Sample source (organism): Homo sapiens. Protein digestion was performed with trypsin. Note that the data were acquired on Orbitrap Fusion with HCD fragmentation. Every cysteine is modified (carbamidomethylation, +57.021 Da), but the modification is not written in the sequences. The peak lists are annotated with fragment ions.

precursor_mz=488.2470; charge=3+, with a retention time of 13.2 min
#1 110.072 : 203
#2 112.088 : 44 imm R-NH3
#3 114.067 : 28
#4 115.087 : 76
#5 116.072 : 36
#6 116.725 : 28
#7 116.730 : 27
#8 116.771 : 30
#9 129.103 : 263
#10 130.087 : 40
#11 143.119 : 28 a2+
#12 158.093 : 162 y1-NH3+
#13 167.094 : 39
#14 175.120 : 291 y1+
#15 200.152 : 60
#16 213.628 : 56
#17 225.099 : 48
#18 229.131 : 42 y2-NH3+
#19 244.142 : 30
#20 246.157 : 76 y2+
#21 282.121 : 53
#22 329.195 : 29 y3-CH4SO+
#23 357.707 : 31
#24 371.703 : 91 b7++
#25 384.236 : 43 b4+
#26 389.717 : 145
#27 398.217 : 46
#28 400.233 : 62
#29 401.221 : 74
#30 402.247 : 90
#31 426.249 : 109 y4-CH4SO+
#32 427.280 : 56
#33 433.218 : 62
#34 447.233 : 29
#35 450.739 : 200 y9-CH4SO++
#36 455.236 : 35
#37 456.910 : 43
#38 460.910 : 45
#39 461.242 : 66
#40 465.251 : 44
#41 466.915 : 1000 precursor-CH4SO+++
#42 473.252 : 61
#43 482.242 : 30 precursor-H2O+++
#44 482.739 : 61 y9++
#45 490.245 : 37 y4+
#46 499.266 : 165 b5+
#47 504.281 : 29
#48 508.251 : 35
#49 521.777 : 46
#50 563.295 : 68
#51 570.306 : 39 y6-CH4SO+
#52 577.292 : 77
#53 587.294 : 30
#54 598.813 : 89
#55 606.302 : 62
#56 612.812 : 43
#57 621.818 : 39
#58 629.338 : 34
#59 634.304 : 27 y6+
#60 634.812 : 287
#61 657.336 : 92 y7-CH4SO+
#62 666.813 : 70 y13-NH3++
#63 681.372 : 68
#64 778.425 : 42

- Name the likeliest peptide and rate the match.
  LGGRDSRSGSPM(+15.99)AR [0.99]

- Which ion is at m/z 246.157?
  Identity of m/z 246.157: y2+ - the last 2 residues (AR), charge 1+.

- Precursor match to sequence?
  We calculate m/z 488.2442, so the error is +5.8 ppm.

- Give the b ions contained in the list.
  b4, b5 and b7.